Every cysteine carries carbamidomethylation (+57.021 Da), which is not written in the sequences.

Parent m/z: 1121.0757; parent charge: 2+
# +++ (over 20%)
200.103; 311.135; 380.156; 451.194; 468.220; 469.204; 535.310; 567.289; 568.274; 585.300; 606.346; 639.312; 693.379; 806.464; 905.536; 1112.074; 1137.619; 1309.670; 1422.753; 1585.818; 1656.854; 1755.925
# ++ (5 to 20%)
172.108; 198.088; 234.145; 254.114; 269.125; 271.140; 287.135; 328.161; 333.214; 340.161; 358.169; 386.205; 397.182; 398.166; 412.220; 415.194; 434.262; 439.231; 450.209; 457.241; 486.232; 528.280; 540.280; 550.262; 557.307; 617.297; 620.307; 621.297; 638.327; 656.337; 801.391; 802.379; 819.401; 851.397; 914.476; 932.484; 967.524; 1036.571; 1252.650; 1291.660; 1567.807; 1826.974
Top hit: QAAGSAVAYLGDTMVLSATTVSK [99%]
Chemical formula: C96H161N25O34S
Mass error: +0.4 ppm
Intensity explained: 79%
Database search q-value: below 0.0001
Source protein: Polyribonucleotide nucleotidyltransferase (pnp, Q0RDT1)
Residues: 31-53
Organism: Frankia alni
Order taken from the database: Q1-A2, S22-K23
Fragment matches:
y13+ 1309.67
y16+ 1656.85
y14+ 1422.75
y15+ 1585.82
y7+ 693.38
y8+ 806.46
b7-NH3+ 568.27
b8-NH3+ 639.31
b6-NH3+ 469.20
y5+ 535.31
y11+ 1137.62
y17+ 1755.93
b2+ 200.10
parent-H2O++ 1112.07
b4-NH3+ 311.14
b7-H2O+ 567.29
y6+ 606.35
b6-H2O+ 468.22
b7+ 585.30
y9+ 905.54
y2+ 234.15
b6+ 486.23
y12+ 1252.65
b3+ 271.14
b8+ 656.34
b5-NH3+ 398.17
b8-H2O+ 638.33
y4+ 434.26
b3-NH3+ 254.11
b9-H2O+ 801.39
b9+ 819.40
y10+ 1036.57
internal AAGS 287.14
y18+ 1826.97
b9-NH3+ 802.38
b5-H2O+ 397.18
b5+ 415.19
y13-H2O+ 1291.66
y3+ 333.21
a2+ 172.11
y15-H2O+ 1567.81
a7+ 557.31
b10-H2O+ 914.48
b4+ 328.16
b10+ 932.48

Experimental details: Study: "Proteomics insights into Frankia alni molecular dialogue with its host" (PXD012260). The sample was obtained from Frankia alni ACN14a. Experimental condition: strain: ACN14a. The protein sample was treated with trypsin for digestion. Which instrument? Q Exactive.